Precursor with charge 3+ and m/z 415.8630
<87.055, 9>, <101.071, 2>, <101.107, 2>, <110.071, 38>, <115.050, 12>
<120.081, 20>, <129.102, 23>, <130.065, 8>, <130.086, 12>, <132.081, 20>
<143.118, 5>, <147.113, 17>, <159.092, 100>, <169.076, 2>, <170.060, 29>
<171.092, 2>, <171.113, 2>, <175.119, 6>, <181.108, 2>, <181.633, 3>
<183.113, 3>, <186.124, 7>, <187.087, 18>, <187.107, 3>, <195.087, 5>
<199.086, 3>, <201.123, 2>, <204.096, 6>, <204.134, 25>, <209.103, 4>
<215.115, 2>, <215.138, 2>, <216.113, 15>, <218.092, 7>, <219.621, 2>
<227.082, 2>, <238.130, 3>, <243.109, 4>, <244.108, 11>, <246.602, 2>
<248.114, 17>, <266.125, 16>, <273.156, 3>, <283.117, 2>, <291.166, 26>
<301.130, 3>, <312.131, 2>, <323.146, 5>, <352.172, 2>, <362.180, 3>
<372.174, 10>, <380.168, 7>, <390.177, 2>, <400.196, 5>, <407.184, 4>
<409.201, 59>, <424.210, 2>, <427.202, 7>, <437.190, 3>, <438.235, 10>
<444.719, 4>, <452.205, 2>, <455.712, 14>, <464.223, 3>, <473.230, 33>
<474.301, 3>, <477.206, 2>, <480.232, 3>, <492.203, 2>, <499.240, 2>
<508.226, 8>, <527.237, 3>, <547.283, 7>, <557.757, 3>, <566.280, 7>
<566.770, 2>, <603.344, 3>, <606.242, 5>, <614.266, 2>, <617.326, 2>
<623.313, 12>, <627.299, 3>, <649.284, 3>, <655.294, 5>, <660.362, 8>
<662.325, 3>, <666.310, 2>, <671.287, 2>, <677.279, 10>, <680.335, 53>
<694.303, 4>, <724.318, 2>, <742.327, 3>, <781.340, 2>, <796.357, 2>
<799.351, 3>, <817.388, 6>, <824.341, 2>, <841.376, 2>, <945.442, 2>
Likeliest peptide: GGWGAHGGGAFSGK
P(correct): 99%
Monoisotopic mass: 1244.5687 Da
Precursor error: -1.2 ppm
Explained intensity: 65%
Bond coverage: 10 of 13
Specificity: one end was not made by the enzyme
Order taken from the database: G8-A10
Labelled peaks:
| m/z | ion |
|---|---|
| 147.113 | y1 |
| 204.134 | y2 |
| 291.166 | y3 |
| 438.235 | y4 |
| 219.621 | y4^2+ |
| 623.313 | y7 |
| 680.335 | y8 |
| 817.388 | y9 |
| 409.201 | y9^2+ |
| 444.719 | y10^2+ |
| 473.230 | y11^2+ |
| 115.050 | b2 |
| 301.130 | b3 |
| 129.102 | y1-H2O |
| 130.086 | y1-NH3 |
| 186.124 | y2-H2O |
| 187.107 | y2-NH3 |
| 273.156 | y3-H2O |
| 662.325 | y8-H2O |
| 400.196 | y9-H2O^2+ |
| 464.223 | y11-H2O^2+ |
| 557.757 | y12-NH3^2+ |
| 283.117 | b3-H2O |
| 87.055 | a2 |
| 181.108 | internal AH-CO |
| 195.087 | internal HG |
| 209.103 | internal AH |
| 216.113 | internal GW-CO |
| 243.109 | internal GGGA |
| 244.108 | internal GW |
| 266.125 | internal GAH |
| 323.146 | internal GAHG |
| 452.205 | internal WGAH |
| 101.107 | imm K |
| 110.071 | imm H |
| 120.081 | imm F |
| 159.092 | imm W |

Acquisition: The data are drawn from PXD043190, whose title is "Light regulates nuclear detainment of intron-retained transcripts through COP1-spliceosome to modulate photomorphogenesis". In terms of species, the sample is from Arabidopsis thaliana. The sample: genotype: DCS1 overexpression (YFP tag); treatment: immunoprecipitation bait DCS1 (YFP tag). The digesting enzyme was trypsin. Acquired on Orbitrap Fusion with HCD.